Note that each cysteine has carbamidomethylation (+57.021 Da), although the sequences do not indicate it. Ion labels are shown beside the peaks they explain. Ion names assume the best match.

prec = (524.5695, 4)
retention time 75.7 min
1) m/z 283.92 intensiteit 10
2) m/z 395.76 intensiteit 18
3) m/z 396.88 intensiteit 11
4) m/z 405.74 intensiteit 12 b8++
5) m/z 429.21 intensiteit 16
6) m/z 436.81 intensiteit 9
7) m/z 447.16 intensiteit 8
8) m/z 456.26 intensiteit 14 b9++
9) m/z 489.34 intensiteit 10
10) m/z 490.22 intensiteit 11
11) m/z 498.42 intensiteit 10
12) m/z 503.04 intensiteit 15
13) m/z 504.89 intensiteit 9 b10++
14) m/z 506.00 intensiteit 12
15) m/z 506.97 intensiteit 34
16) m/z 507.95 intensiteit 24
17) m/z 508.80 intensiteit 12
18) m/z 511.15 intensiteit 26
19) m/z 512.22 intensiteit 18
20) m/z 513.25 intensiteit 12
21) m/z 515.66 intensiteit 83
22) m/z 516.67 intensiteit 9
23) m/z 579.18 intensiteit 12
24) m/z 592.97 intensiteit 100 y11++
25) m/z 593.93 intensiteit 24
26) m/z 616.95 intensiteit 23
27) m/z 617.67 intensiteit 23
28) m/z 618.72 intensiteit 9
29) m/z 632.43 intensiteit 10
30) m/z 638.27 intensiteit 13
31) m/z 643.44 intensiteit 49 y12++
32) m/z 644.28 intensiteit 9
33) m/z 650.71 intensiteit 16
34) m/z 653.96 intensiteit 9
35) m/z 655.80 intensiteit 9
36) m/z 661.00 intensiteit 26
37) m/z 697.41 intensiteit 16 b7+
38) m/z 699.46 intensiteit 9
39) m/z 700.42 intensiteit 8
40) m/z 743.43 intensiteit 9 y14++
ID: LAKPLSSLTPLILAAKEAMK
Chance of being right: 90%
Competing matches: none in contention
Mods: none
Theoretical neutral mass: 2094.2486 Da
Share of listed intensity explained: 28%
Backbone bonds with an ion: 5 of 19
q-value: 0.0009
Stretches of unproven order: L1-S6, L11-K20

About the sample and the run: Enzyme: trypsin. Fragment ions were generated by CID. Fragments were measured at unit resolution, so match them within 0.5 m/z.